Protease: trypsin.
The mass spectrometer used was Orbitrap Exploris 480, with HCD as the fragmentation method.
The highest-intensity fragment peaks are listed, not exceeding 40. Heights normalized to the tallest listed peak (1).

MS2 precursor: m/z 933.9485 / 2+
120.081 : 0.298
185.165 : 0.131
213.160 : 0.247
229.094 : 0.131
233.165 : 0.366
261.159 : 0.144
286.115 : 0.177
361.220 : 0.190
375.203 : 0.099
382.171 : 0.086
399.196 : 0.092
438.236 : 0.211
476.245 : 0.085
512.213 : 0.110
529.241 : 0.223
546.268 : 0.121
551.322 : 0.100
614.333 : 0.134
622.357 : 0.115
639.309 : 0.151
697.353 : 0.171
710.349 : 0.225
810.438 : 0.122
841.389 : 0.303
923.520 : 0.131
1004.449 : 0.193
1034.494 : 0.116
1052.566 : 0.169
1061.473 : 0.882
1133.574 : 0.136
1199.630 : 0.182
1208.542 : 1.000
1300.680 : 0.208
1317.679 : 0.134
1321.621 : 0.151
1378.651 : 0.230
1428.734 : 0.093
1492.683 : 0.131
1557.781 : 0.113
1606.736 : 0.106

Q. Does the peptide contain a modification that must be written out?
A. Modifications to report: none.

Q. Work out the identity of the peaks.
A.
361.220 → y3+ +SVR
476.245 → y4+ +D
639.309 → y5+ +Y
710.349 → y6+ +A
841.389 → y7+ +M
1004.449 → y8+ +Y
1061.473 → y9+ +G
1208.542 → y10+ +F
1321.621 → y11+ +L
1378.651 → y12+ +G
1492.683 → y13+ +N
1606.736 → y14+ +N
261.159 → b2+ +FI
375.203 → b3+ +N
546.268 → b5+ +NG
529.241 → b5-NH3+
233.165 → a2+
229.094 → int(NN)
286.115 → int(NNG)
399.196 → int(INNG)
120.081 → imm. F

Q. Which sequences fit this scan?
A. FINNGLFGYMAYDSVR
Reliability: high
Also possible: -

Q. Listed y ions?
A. y3, y4, y5, y6, y7, y8, y9, y10, y11, y12, y13 and y14.

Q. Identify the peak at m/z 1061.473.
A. m/z 1061.473, ion y9+, the last 9 residues (GYMAYDSVR), charge 1+.

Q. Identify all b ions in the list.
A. b2, b3 and b5.

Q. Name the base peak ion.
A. The peak at m/z 1208.542 is y10+: the last 10 residues (FGYMAYDSVR), charge 1+.